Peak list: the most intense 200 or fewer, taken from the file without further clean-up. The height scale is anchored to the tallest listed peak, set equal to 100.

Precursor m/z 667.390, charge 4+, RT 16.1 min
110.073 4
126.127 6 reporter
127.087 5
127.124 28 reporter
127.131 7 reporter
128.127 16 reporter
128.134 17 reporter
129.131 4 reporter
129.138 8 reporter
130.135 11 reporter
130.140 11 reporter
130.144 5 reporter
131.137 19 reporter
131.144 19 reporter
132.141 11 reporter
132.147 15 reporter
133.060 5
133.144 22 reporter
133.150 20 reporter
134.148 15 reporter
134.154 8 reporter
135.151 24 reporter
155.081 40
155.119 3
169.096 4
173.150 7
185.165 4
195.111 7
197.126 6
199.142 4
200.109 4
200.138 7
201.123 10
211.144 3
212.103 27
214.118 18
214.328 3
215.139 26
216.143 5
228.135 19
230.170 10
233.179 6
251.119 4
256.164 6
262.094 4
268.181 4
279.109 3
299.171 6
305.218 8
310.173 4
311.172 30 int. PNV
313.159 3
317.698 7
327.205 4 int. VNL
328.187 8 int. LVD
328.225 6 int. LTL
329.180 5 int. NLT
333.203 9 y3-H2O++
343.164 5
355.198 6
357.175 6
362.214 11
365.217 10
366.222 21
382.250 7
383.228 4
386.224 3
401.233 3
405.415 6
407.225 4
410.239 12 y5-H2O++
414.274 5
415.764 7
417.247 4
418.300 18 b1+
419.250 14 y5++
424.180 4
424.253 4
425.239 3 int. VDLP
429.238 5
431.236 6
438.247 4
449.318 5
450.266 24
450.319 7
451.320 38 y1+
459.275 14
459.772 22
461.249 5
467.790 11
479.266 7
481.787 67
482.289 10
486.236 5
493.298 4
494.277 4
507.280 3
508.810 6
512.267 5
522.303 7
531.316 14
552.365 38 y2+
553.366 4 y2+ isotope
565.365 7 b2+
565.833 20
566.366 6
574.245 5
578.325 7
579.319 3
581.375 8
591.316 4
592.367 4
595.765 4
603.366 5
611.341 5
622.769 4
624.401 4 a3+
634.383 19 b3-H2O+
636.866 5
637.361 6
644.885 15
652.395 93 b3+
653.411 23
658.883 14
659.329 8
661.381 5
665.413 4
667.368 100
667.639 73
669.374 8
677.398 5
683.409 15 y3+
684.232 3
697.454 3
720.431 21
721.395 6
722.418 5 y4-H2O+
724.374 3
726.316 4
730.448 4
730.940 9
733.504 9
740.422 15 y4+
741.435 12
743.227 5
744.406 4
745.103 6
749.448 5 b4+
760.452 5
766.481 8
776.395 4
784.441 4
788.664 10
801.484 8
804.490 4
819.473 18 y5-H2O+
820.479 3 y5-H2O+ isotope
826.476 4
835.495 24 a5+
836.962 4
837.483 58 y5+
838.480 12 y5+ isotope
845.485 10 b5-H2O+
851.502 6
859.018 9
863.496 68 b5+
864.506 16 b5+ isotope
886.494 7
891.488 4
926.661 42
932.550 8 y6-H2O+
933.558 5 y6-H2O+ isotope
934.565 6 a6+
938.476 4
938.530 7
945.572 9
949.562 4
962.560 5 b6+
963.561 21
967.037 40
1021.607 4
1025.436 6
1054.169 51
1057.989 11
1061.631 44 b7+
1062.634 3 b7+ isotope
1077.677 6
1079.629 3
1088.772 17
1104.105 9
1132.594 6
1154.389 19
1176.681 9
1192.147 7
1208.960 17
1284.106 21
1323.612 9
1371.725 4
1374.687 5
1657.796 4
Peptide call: (+304.21)-IFSPNVVNLTLVDLPGMTK(+304.21), near certain
Elemental formula: C110[13C]14H206N24[15N]4O33S; Explained intensity: 38%; Cleavages seen: 12 of 18; Protein match: Dynamin-1-like protein (DNM1L, O00429); Location: 134-152; Organism: Homo sapiens; Observed mass: 2665.531 Da; Residues the ladder does not order: N8-L14

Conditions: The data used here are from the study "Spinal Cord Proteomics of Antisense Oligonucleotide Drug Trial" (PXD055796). Sample origin: Homo sapiens. Recorded for this sample: run type: fraction series; material: spinal cord tissue; extract: high-pH reversed-phase peptide fraction; fraction: 49. The peptides come from proteins digested with trypsin. The instrument in this experiment was Orbitrap Astral; ions were fragmented by HCD.